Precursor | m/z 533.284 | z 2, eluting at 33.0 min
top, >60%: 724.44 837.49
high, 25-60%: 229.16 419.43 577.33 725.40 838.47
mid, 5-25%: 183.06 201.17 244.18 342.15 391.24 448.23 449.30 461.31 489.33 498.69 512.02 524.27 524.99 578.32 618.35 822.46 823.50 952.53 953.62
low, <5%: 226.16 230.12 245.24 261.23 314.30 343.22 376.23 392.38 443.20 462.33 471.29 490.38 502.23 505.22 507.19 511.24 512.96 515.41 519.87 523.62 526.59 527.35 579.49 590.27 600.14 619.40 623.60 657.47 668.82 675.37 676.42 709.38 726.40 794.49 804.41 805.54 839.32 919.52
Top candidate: IDIFEGFPK
Probability correct: 99%
Runners-up: none
Chemical formula: C52H76N10O14
Calculated mass: 1064.5542 Da
Share of listed intensity explained: 84%
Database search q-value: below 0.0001
From protein: Adenine phosphoribosyltransferase (apt, A0AAC9W333)
Position in protein: 7-15
Organism: Eubacterium limosum
Measured neutral mass: 1064.553 Da
Ions assigned: y2 +PK = 244.18, y3 +F = 391.24, y4 +G = 448.23, y5 +E = 577.33, y6 +F = 724.44, y7 +I = 837.49, y7^2 = 419.43, y8 +D = 952.53, b2 +ID = 229.16, b3 +I = 342.15, b4 +F = 489.33, b5 +E = 618.35, b6 +G = 675.37, b7 +F = 822.46, b8 +P = 919.52, y2-H2O = 226.16, b4-H2O = 471.29, b7-H2O = 804.41, a2 = 201.17, a3 = 314.30, a4 = 461.31, a7 = 794.49, parent-H2O^2 = 524.27, y3 isotope = 392.38, y4 isotope = 449.30, b4 isotope = 490.38, y5 isotope = 578.32, b5 isotope = 619.40, b6 isotope = 676.42, y6 isotope = 725.40, b7-H2O isotope = 805.54, b7 isotope = 823.50, y7 isotope = 838.47, y8 isotope = 953.62

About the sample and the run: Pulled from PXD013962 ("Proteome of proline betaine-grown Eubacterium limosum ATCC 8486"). Sample source (organism): Eubacterium limosum. The sample: strain: ATCC 8486; material: cells; medium: defined medium with 50 mM proline betaine; treatment: growth substrate proline betaine. The proteins underwent trypsin digestion. Acquisition was done on Orbitrap Fusion. Fragment masses are of low resolution, good to about 0.5 m/z.